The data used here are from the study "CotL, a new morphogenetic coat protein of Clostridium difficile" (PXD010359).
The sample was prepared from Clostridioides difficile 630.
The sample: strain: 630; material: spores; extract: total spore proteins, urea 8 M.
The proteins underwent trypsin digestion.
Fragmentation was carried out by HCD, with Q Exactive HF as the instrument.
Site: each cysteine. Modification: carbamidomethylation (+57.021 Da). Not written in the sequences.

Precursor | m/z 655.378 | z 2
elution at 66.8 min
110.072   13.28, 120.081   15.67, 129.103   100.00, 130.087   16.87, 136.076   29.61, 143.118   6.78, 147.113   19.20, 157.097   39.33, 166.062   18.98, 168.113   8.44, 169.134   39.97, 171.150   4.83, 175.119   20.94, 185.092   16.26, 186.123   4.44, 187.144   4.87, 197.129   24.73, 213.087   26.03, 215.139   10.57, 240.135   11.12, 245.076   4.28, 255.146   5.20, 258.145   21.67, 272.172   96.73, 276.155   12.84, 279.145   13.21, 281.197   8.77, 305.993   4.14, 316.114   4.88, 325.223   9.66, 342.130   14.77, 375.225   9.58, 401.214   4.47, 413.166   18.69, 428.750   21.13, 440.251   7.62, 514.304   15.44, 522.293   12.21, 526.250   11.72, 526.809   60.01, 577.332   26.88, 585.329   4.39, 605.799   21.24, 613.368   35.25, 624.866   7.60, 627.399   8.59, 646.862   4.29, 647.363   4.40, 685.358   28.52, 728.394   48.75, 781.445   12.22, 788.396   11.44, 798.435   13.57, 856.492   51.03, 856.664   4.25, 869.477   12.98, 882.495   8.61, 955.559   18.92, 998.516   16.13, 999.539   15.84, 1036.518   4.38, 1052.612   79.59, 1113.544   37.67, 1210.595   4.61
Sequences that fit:
1) [+43.0058]-ITPVKDVIEPR - 90%
Modifications: carbamylation on the N-terminus; Molecular formula: C58H100N16O18; Calculated mass: 1308.7402 Da; Intensity explained: 59%; Cleavages seen: 10 of 10; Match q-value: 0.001; Protein match: Glycine reductase complex component B subunits alpha and beta (Selenoprotein PB alpha/beta) (grdE, Q185M5); Protein positions: 59-69; Species: Clostridioides difficile; Observed mass: 1308.741 Da
Explained peaks: a1 (129.103), b1 (157.097), internal PV-CO (169.134), y1 (175.119), internal PV (197.129), b2-H2O (240.135), y2-NH3 (255.146), b2 (258.145), y2 (272.172), internal PVK (325.223), y3 (401.214), y7^2+ (428.750), internal PVKD (440.251), y4 (514.304), y9^2+ (526.809), y10^2+ (577.332), y5 (613.368), parent-NH3^2+ (646.862), parent-NH3^2+ isotope (647.363), y6 (728.394), y7 (856.492), y8 (955.559), y9 (1052.612)